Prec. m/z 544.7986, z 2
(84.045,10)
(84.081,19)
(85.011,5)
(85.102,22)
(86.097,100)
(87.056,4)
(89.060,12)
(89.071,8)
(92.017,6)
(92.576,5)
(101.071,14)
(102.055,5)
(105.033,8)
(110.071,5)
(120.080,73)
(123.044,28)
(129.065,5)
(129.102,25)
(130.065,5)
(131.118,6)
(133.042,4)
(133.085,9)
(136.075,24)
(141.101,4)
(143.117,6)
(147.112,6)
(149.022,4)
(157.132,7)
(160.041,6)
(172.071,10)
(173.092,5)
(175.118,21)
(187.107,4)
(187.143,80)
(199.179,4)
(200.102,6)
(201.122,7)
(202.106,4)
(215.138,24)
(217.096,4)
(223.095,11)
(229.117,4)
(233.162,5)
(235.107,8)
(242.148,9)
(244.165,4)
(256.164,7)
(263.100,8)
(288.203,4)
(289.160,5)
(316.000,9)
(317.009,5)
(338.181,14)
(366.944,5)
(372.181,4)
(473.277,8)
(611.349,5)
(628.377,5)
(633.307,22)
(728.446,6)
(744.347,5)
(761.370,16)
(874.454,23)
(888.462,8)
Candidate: TILQC[+57.0215]ALNR (99%)
Monoisotopic mass: 1087.5808 Da; Error: +1.7 ppm; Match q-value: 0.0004; Species: Homo sapiens; Order not fixed by the main ion series: T1-I2, A6-L7
Interpreted peaks:
175.118	y1
289.160	y2
473.277	y4
633.307	y5
761.370	y6
874.454	y7
215.138	b2
744.347	y6-NH3
187.143	a2
84.045	imm(Q-NH3)
86.097	imm(L/I)
87.056	imm(N)
101.071	imm(Q)
133.042	imm(C(cam))

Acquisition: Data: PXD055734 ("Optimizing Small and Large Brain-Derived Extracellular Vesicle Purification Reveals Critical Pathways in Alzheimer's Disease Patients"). Species sampled: Homo sapiens. Sample conditions: material: brain-derived extracellular vesicles (prefrontal cortex, post-mortem); clinical group: Alzheimer's disease; extract: enriched-small extracellular vesicles; brain dissociation enzyme: collagenase. Digestion of the proteins employed trypsin. Run on Q Exactive, fragmented with HCD.